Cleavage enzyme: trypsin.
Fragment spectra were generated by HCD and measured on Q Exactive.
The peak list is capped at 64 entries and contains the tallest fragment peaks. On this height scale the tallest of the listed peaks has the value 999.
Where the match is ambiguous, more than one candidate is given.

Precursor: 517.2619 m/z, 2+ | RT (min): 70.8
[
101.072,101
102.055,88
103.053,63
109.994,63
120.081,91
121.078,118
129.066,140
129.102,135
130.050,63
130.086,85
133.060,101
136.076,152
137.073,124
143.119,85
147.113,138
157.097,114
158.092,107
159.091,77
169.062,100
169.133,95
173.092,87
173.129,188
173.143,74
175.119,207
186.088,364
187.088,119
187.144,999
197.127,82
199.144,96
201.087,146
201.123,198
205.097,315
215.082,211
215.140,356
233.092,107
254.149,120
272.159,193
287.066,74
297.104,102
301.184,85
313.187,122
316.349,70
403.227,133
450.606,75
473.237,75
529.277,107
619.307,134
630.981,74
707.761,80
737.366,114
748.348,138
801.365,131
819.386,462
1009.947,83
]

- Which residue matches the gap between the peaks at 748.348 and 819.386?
  Taking the difference yields 71.038, in agreement with alanine (A), residue mass 71.037.

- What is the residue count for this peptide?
  It has 9 residues.

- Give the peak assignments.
  175.119: y1; 403.227: y3; 619.307: y5; 748.348: y6; 819.386: y7; 215.140: b2; 158.092: y1-NH3; 801.365: y7-H2O; 197.127: b2-H2O; 187.144: a2; 102.055: immonium E

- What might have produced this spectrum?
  {"TLAETDLDR": "very strong"}

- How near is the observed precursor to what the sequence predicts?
  +0.5 ppm, based on a calculated m/z of 517.2617.

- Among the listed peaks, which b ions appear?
  b2.